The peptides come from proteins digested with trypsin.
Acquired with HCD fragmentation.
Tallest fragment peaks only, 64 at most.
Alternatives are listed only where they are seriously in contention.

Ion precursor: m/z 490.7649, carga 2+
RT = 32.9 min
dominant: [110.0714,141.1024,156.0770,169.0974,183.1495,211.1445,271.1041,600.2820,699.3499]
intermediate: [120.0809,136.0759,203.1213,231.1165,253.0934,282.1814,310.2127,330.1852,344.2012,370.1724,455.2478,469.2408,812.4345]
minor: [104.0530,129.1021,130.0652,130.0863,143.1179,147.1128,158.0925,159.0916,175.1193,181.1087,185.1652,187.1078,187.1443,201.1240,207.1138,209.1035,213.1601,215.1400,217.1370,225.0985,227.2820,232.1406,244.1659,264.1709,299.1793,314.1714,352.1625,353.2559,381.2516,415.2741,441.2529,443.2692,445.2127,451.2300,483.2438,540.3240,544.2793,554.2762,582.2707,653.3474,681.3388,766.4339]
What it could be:
1. APLVMVVDH [secure, 99%]
Elemental formula: C44H73N11O12S | Calculated monoisotopic mass: 979.5161 Da | Error: -0.9 ppm | Share of listed intensity explained: 84% | Bonds covered: 8 of 8 | Measured neutral mass: 979.515 Da
Peak identities: 156.0770 y1, 271.1041 y2, 141.1024 a2, 169.0974 b2, 183.1495 internal PL-CO, 110.0714 imm H, 211.1445 internal PL, 600.2820 y5, 699.3499 y6, 370.1724 y3, 812.4345 y7, 231.1165 internal VM, 282.1814 b3, 469.2408 y4, 310.2127 internal PLV, 203.1213 internal VM-CO, 253.0934 y2-H2O, 344.2012 internal LVM, 455.2478 y8++, 330.1852 internal VMV, 185.1652 internal LV-CO, 443.2692 internal LVMV, 213.1601 internal LV, 353.2559 a4, 352.1625 y3-H2O, 104.0530 imm M, 381.2516 b4, 441.2529 internal PLVM, 445.2127 internal MVVD, 582.2707 y5-H2O, 314.1714 internal VVD, 264.1709 b3-H2O, 681.3388 y6-H2O, 451.2300 y4-H2O, 540.3240 internal PLVMV